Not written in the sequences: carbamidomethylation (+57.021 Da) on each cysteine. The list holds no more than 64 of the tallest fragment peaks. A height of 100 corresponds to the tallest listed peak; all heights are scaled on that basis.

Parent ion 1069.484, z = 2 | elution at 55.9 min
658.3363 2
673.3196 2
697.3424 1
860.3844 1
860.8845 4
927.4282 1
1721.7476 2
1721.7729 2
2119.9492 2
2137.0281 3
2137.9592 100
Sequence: [Gln->pyro-Glu]-QGSMQVEGDEANLHQLENR (low)
Measured neutral mass: 2136.953 Da
Peak labels:
precursor	2137.9592
b16²⁺	860.8845

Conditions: The proteins underwent trypsin digestion. Measured on timsTOF HT.